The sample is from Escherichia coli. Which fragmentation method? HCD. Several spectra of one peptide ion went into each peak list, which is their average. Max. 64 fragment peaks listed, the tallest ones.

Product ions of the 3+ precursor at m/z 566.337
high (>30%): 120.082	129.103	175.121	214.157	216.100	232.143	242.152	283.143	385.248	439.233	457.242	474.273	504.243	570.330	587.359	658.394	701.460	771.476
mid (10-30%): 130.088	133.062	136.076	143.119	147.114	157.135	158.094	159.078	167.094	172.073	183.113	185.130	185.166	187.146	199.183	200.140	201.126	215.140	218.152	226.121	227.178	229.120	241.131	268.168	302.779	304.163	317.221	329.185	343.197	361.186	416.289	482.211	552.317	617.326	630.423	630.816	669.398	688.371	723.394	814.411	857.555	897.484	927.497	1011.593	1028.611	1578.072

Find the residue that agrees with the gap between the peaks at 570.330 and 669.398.
The separation is 99.068, consistent with valine (V) at residue mass 99.068.

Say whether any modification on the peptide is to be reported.
Yes, list carbamidomethylation on the N-terminus.

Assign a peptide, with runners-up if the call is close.
(cam)-ALTNLVGNGVATIVVAK
Reliability: high, 99%

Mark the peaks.
mz,ion
701.46,y7
214.16,a2
570.33,b5
129.10,y1-H2O
242.15,b2
439.23,b4-H2O
385.25,internal VATI
457.24,b4
329.19,internal LTN
416.29,y4
630.42,y6
317.22,y3
218.15,y2
897.48,b9
201.13,y2-NH3
1028.61,y11
147.11,y1
669.40,b6
200.14,y2-H2O
130.09,y1-NH3
552.32,b5-H2O
857.56,y9
1011.59,y11-NH3
343.20,b3

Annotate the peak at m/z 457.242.
The peak at m/z 457.242 comes from b4, that is, the first 4 residues (ALTN), charge 1+.